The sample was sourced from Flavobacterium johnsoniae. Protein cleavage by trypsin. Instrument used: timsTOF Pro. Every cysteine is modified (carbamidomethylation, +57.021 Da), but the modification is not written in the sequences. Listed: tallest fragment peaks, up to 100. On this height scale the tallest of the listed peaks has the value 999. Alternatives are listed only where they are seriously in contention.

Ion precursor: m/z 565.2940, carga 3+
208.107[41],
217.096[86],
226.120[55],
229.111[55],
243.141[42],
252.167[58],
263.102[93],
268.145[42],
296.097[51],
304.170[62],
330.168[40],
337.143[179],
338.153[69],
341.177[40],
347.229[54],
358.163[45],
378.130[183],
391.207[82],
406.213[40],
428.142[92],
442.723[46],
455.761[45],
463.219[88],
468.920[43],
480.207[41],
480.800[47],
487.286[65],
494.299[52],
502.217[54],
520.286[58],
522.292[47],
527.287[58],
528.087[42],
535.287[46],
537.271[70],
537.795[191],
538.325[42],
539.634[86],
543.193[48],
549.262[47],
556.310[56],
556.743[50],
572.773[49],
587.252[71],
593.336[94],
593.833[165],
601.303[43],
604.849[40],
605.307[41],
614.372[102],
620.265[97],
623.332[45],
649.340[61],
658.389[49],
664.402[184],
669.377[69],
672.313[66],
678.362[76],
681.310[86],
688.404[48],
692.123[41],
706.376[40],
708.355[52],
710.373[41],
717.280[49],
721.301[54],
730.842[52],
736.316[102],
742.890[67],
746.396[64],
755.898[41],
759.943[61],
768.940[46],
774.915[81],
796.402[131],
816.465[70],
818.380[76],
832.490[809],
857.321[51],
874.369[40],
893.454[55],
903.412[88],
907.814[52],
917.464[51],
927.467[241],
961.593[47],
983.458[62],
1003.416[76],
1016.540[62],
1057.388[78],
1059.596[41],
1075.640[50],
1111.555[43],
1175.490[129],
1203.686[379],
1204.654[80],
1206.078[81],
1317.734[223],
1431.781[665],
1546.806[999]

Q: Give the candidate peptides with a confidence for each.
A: FDDIENKPAGLFSIK (99%)

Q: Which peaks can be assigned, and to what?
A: [(347.229, "y(3)"), (494.299, "y(4)"), (664.402, "y(6)"), (832.490, "y(8)"), (480.800, "y(9)^2"), (1203.686, "y(11)"), (1431.781, "y(13)"), (1546.806, "y(14)"), (263.102, "b(2)"), (378.130, "b(3)"), (620.265, "b(5)"), (593.336, "y(11)-H2O^2"), (593.833, "y(11)-NH3^2"), (717.280, "b(6)-NH3"), (226.120, "int PAG"), (358.163, "int DIE")]

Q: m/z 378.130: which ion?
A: The ion b(3) accounts for m/z 378.130: the first 3 residues (FDD), charge 1+.

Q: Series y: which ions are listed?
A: y3, y4, y6, y8, y9, y11, y13 and y14.

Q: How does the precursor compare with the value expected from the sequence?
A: Using the theoretical m/z of 565.2980, one obtains an error of -7.1 ppm.

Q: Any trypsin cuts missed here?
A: Missed sites: 0.